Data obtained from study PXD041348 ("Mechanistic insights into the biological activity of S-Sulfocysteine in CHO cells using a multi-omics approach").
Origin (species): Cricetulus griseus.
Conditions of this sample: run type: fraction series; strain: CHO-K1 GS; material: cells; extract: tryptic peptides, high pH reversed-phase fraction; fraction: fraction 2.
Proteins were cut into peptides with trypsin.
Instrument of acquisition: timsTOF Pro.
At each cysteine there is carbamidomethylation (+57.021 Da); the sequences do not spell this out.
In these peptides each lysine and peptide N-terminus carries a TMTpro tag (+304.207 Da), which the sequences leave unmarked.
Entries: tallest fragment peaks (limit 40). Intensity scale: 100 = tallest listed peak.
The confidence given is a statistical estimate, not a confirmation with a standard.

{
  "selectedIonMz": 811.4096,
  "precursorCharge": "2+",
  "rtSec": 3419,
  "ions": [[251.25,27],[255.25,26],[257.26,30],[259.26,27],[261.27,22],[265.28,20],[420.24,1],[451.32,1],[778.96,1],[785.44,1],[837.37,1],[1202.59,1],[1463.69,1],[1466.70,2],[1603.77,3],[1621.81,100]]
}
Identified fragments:
451.32 → y1 +K
785.44 → y4 +GNY
1202.59 → y8
420.24 → b1 +D
837.37 → b5
1621.81 → parent
Interpretation: DGECAGNYK
Estimated confidence: high, 90%
Formula: C56[13C]14H110N14[15N]4O23S | Theoretical neutral mass: 1620.8063 Da | Precursor error: -1.0 ppm | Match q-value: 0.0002 | Observed mass: 1620.805 Da | Residues whose order the peaks leave open: G2-A5, G6-Y8